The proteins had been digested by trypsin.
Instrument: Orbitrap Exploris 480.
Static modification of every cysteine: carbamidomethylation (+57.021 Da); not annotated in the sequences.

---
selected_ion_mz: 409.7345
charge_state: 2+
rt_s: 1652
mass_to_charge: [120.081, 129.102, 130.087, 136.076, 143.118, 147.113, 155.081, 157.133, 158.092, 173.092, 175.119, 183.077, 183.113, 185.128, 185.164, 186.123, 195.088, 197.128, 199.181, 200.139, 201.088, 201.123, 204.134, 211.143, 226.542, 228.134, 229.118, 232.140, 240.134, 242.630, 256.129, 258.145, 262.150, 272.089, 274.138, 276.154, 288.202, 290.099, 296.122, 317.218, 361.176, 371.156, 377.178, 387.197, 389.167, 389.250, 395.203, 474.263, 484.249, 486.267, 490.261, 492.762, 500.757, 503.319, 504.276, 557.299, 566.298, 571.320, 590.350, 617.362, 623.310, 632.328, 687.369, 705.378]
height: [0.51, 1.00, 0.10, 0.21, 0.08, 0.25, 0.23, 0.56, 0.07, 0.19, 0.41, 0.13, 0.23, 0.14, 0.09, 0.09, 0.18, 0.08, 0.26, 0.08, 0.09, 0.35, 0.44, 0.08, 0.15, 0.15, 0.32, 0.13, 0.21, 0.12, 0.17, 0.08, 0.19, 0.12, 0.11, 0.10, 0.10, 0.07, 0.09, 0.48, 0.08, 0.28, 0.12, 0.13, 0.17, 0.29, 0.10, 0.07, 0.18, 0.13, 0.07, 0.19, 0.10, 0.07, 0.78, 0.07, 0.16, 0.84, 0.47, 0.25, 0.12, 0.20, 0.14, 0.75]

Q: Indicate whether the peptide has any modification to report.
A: No modifications to list.

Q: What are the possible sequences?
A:
#1 IDSSVIGK	99%

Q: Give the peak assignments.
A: 129.102 y1-H2O, 130.087 y1-NH3, 147.113 y1, 186.123 y2-H2O, 201.123 a2, 204.134 y2, 229.118 b2, 256.129 int. SSV-H2O, 272.089 int. DSS-H2O, 274.138 int. SSV, 290.099 int. DSS, 317.218 y3, 389.167 int. DSSV, 503.319 y5, 590.350 y6, 687.369 y7-H2O, 705.378 y7

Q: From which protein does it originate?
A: Glucose-1-phosphate thymidylylransferase, long form (Ferpe_1869, H9UEH5), residues 324 to 331.

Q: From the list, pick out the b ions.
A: b2.